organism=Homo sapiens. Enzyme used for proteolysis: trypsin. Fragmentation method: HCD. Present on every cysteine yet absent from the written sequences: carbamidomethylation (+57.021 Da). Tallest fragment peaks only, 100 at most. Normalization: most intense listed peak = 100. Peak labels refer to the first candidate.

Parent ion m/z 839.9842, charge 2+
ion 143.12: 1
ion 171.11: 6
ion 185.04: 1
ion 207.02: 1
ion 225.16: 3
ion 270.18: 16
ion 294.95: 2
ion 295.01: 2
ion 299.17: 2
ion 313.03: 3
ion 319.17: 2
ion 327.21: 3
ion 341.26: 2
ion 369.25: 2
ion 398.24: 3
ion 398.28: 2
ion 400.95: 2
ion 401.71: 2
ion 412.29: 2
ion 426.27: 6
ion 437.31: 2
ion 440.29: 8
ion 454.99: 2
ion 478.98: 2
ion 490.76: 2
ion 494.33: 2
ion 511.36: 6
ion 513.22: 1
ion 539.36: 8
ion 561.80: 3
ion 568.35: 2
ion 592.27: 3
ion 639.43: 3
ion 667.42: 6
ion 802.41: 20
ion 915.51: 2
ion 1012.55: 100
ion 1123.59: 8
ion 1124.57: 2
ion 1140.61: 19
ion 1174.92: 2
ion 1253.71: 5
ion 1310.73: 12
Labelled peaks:
* 319.17 = y3+ +GSR
* 592.27 = y6+ +SGE
* 802.41 = y8+ +PL
* 401.71 = y8++
* 1012.55 = y10+ +PL
* 1140.61 = y11+ +Q
* 171.11 = b2+ +GL
* 270.18 = b3+ +V
* 369.25 = b4+ +V
* 426.27 = b5+ +G
* 539.36 = b6+ +L
* 667.42 = b7+ +Q
* 1123.59 = y11-NH3+
* 561.80 = y11-H2O++
* 143.12 = a2+
* 341.26 = a4+
* 511.36 = a6+
* 639.43 = a7+
* 299.17 = int(GLQ)
Likeliest peptide: GLVVGLQPLPLSGEGSR - 0.99
Modified residues: none; Chemical formula: C74H127N21O23; Mass error: +7.4 ppm; Intensity explained: 76%; From protein: Zinc finger and BTB domain-containing protein 42 (ZBTB42, B2RXF5); Location: 256-272; Residues whose order the peaks leave open: G1-L2, P8-L9, P10-L11, S12-E14, G15-R17